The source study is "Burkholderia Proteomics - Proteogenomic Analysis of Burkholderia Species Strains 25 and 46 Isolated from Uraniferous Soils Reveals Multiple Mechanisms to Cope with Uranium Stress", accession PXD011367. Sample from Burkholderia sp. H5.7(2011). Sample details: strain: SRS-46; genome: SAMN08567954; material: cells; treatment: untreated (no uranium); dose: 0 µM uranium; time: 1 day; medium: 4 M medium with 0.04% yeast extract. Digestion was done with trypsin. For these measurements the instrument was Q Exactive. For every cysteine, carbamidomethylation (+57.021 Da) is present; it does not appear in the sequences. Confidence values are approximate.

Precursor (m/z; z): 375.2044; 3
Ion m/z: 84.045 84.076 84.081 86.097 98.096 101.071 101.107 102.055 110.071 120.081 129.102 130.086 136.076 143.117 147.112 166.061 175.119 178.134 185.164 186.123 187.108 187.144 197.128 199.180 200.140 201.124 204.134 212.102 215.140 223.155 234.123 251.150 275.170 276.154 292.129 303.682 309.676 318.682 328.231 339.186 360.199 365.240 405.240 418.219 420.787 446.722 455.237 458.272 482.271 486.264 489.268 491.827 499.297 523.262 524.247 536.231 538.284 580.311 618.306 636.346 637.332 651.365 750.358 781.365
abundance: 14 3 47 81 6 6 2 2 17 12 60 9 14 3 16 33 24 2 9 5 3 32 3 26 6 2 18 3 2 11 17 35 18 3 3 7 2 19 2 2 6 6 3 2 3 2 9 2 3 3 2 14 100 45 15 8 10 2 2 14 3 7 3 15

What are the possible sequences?
TIKYEDVAGK
Match confidence: 99%
Runners-up: none

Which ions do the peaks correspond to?
ion	m/z
imm(L/I)	86.097
y(1)-H2O	129.102
imm(K-NH3)	84.081
a(2)	187.144
y(3)	275.170
y(2)	204.134
y(1)	147.112
y(7)	781.365
imm(E-H2O)	84.045
imm(Y)	136.076
y(8)^2	455.237
y(1)-NH3	130.086
int. KYED	536.231
y(2)-H2O	186.123
y(2)-NH3	187.108
b(6)	750.358
b(2)-H2O	197.128
y(8)-NH3^2	446.722
y(6)	618.306
b(2)	215.140
imm(K)	101.107
imm(E)	102.055
y(5)	489.268

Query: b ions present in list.
b2 and b6.

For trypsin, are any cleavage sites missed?
1 (after K3).